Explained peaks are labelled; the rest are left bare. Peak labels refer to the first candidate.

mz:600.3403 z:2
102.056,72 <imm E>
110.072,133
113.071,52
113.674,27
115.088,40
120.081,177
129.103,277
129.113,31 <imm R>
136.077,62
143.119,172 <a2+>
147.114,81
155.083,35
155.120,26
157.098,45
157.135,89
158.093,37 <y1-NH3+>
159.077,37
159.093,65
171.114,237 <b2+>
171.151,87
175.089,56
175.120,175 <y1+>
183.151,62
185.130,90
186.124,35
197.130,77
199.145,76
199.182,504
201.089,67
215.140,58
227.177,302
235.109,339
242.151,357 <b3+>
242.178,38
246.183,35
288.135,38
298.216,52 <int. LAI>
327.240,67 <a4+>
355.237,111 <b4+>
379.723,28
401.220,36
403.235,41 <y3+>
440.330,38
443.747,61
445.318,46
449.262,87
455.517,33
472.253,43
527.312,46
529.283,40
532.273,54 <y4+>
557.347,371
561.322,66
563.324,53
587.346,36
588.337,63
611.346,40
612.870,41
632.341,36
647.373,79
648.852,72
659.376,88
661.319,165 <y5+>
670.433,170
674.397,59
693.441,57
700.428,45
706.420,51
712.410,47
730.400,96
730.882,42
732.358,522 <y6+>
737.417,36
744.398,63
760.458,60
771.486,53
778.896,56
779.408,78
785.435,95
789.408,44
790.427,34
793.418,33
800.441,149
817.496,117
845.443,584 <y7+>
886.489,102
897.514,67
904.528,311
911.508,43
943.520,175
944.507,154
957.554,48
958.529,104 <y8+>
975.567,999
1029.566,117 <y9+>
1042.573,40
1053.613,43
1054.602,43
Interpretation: GLAILAEELDR (prob. 99%)
Modifications: none | Calculated monoisotopic mass: 1198.6558 Da | Precursor mass error: +8.6 ppm | Explained intensity: 27% | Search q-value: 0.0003 | Observed mass: 1198.666 Da | Order not fixed by the main ion series: G1-L2, L9-D10

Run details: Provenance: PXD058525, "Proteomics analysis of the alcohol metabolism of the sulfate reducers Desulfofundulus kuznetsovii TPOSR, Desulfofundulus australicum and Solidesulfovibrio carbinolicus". Conditions of this sample: material: cells; genotype: wild type; treatment: electron donor: methanol; dose: 20 mM; medium: sulfate basal medium with cobalt and vitamin B12; time: mid-exponential phase. The enzyme used for digestion was trypsin. For these measurements the instrument was Orbitrap Exploris 480 and fragmentation was done by HCD.